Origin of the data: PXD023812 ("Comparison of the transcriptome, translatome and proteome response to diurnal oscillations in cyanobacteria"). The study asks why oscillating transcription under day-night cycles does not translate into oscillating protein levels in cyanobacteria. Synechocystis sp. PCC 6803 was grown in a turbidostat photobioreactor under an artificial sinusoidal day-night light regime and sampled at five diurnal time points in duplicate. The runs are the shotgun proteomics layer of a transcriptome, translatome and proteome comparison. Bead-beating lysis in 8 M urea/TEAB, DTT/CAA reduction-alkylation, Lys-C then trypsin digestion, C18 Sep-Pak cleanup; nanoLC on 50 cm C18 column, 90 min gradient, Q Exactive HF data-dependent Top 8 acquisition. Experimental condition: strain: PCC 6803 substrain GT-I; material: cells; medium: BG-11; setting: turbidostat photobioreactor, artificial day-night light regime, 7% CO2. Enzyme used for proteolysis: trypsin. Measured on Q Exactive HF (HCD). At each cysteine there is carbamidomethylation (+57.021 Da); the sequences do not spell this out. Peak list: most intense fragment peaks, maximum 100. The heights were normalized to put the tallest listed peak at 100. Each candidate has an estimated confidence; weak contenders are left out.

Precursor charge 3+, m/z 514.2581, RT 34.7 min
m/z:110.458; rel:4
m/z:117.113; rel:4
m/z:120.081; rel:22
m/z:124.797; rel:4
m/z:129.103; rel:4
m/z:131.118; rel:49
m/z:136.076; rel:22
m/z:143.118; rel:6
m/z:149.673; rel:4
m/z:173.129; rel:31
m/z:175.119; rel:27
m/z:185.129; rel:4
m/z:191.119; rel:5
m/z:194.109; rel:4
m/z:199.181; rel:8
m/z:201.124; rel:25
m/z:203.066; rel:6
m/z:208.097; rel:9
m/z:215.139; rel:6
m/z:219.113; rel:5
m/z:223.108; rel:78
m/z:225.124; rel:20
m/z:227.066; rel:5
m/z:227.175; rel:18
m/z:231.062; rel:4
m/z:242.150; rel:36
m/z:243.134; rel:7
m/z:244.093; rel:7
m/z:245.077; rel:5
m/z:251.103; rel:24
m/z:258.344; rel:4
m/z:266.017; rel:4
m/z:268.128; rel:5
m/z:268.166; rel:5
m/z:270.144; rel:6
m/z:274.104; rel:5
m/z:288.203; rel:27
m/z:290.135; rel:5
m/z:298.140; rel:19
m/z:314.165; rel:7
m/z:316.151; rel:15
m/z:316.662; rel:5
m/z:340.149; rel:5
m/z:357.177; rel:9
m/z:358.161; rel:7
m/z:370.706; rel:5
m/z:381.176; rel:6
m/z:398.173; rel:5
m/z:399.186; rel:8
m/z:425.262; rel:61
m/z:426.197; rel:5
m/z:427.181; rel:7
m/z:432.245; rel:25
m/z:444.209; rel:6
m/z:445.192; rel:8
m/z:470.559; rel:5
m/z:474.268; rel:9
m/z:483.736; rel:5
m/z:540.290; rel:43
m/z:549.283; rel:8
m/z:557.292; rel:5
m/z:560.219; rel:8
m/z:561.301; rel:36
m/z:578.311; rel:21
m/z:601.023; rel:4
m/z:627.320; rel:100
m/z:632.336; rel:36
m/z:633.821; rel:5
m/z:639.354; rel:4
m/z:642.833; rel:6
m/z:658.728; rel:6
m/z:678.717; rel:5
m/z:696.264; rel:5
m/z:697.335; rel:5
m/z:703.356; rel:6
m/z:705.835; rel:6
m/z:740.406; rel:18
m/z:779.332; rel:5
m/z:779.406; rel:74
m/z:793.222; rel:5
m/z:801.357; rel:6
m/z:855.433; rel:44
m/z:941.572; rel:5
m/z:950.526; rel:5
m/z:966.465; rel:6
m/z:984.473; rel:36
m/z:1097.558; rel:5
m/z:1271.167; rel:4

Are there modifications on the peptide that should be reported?
Yes, record deamidation on N10.

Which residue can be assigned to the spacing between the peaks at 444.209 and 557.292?
The gap comes to 113.083. The residue that fits is leucine or isoleucine (L/I), residue mass 113.084.

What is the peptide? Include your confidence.
LQDSLEDISN(+0.98)HIR [99%]

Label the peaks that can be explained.
175.12 y1, 225.12 b2-NH3, 242.15 b2, 288.20 y2, 298.14 internal-DSL-H2O, 314.17 y5++, 316.15 internal-DSL, 340.15 b3-NH3, 357.18 b3, 358.16 internal-LED, 370.71 y6++, 425.26 y3, 426.20 b4-H2O, 427.18 b4-NH3, 444.21 b4, 445.19 internal-DSLE, 483.74 y8-H2O++, 540.29 y4, 549.28 y9++, 557.29 b5, 627.32 y5, 705.84 y12-NH3++, 740.41 y6, 801.36 b7, 855.43 y7, 966.47 y8-H2O, 984.47 y8, 1097.56 y9

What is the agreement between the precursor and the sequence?
Since the calculated m/z is 514.2582, the error works out to -0.3 ppm.